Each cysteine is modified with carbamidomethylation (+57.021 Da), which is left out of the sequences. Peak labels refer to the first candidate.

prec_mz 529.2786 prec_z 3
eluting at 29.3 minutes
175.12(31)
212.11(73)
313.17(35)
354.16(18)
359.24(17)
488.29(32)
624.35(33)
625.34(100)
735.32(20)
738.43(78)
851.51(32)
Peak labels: 175.12: y1, 359.24: y3, 488.29: y4, 625.34: y5, 313.17: y5++, 738.43: y6, 851.51: y7, 624.35: y11++, 735.32: b7
Candidate sequences:
1. SNHSATHLLHEALR - firm
Modifications: none
Molecular formula: C67H108N24O21
Precursor mass error: +1.2 ppm
Explained intensity: 81%
Bond coverage: 7 of 13
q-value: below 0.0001
Protein: Alanine--tRNA ligase (alaS, Q57CU0)
Residues: 562-575
Taxon: Brucella abortus
Measured neutral mass: 1584.814 Da
Stretches of unproven order: S1-H3, S4-H7, A12-L13

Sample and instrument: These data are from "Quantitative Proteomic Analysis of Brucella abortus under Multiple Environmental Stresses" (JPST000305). Source species: Brucella abortus. Sample details: strain: 104-M; material: cells. The digestion used trypsin. The spectra were recorded on Q Exactive.